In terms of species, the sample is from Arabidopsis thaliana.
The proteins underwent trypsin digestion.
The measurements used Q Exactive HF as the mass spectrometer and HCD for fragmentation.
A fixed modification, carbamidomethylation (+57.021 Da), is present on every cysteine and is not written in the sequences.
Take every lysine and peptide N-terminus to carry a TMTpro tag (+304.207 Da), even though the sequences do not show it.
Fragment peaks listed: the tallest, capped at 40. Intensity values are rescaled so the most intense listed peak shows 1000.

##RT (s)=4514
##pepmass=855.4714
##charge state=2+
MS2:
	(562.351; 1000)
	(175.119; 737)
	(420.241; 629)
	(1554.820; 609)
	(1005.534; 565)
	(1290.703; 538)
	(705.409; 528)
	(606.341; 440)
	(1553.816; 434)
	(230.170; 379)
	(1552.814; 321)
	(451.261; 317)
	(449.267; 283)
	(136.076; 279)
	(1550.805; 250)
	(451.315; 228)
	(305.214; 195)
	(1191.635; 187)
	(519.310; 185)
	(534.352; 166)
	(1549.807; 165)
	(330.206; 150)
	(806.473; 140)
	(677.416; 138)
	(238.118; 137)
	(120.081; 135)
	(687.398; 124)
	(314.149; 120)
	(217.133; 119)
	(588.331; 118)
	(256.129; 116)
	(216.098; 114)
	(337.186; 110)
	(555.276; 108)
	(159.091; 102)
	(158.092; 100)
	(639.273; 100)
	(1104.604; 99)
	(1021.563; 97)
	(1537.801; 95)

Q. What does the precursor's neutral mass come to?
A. 1708.928 Da, the result of (m/z minus 1.00728) times 2.

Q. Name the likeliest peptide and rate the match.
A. DVSVPASVAEYLR (confidence 0.99)

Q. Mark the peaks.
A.
136.076	immonium Y
158.092	y1-NH3
175.119	y1
238.118	internal-PAS-H2O
256.129	internal-PAS
305.214	whole tag
420.241	b1
451.261	y3
519.310	b2
555.276	internal-PASVAE
588.331	b3-H2O
606.341	b3
677.416	a4
687.398	b4-H2O
705.409	b4
1005.534	y9
1104.604	y10
1191.635	y11
1290.703	y12

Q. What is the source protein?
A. Strigolactone esterase D14 (D14, Q9SQR3), residues 218 to 230 (shared; other genes: 2).

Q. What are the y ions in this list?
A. y1, y3, y9, y10, y11 and y12.

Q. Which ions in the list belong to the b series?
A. b1, b2, b3 and b4.